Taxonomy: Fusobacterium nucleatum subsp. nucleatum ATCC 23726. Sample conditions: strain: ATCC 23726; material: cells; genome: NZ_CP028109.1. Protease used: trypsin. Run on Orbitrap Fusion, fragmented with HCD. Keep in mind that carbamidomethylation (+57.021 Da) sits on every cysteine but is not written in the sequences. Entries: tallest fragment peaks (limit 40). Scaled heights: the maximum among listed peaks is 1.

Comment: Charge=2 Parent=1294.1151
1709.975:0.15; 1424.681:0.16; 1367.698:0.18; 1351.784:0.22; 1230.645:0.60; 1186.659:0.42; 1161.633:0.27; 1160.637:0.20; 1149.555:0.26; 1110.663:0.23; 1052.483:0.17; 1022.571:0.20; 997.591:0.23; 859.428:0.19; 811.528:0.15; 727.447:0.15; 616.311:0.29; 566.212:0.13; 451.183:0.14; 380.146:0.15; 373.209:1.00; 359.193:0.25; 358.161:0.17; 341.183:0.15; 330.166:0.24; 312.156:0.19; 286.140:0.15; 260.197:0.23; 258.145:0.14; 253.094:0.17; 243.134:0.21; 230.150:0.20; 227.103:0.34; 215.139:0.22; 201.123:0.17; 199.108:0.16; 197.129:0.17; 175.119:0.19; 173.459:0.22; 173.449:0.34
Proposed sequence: ITDYADELLEGHEEIKDGWPEK
Certainty: highly likely, 90%
Mass error: +1.2 ppm | Share of listed intensity explained: 33% | Cleavages seen: 6 of 21 | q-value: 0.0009 | Protein match: Leucine--tRNA ligase (leuS, Q8RIQ3) | Organism: Fusobacterium nucleatum
Peaks accounted for: 373.209 (y_3 +PEK); 616.311 (y_5 +GW); 859.428 (y_7 +KD); 1424.681 (y_12); 215.139 (b_2 +IT); 330.166 (b_3 +D); 258.145 (y_2-H2O); 197.129 (b_2-H2O); 312.156 (b_3-H2O); 358.161 (internal DEL); 380.146 (internal TDY); 451.183 (internal TDYA)